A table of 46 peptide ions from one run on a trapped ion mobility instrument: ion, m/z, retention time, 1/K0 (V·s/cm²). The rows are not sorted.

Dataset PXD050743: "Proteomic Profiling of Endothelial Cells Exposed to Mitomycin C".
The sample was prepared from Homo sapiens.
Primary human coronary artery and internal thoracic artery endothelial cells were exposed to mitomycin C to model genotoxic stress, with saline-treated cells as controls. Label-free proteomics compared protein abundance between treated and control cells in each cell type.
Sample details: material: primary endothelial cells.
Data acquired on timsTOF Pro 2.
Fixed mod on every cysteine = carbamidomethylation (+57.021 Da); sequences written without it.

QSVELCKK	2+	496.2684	7.4	0.830
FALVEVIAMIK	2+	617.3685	62.1	0.958
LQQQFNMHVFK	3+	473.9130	29.1	0.767
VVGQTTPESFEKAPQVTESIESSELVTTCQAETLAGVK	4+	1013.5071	51.4	1.180
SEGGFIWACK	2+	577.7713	31.7	0.861
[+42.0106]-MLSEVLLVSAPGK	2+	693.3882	62.0	1.028
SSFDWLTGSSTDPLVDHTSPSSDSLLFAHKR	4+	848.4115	51.5	1.039
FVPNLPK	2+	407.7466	24.1	0.744
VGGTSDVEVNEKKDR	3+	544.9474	7.1	0.832
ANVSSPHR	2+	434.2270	5.4	0.774
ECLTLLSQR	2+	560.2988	27.5	0.906
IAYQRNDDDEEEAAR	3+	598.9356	8.6	0.840
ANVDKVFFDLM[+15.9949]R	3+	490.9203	38.4	0.764
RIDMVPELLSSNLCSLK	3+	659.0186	53.7	0.941
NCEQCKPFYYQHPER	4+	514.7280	12.6	0.807
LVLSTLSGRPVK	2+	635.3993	24.8	0.979
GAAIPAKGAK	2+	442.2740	6.5	0.817
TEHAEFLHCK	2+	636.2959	9.6	0.936
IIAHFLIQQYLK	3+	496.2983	48.4	0.798
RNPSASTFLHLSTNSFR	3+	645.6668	33.6	0.930
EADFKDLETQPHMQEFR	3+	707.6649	29.0	0.932
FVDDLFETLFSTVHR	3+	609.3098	61.8	0.872
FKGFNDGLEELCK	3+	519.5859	32.4	0.755
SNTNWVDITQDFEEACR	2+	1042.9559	50.6	1.134
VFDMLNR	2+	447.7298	27.7	0.782
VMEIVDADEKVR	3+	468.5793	21.1	0.798
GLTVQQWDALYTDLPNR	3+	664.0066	51.6	0.913
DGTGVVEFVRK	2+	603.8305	21.8	0.918
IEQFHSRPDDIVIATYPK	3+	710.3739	30.0	0.905
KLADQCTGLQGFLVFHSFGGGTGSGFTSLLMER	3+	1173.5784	60.6	1.116
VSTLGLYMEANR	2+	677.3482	33.3	0.968
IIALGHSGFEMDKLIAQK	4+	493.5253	42.8	0.824
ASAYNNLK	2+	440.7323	8.6	0.787
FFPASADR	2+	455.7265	17.4	0.783
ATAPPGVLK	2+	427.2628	14.7	0.755
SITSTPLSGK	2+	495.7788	15.7	0.810
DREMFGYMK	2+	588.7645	22.2	0.895
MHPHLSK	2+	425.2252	5.9	0.784
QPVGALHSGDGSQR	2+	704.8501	7.9	0.989
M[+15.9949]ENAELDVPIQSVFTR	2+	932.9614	50.7	1.114
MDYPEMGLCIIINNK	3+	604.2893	54.7	0.891
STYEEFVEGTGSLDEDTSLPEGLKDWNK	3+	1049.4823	50.7	1.042
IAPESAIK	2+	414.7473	10.5	0.756
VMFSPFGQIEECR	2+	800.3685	47.3	1.039
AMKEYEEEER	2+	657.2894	7.4	0.953
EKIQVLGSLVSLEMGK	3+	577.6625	51.9	0.808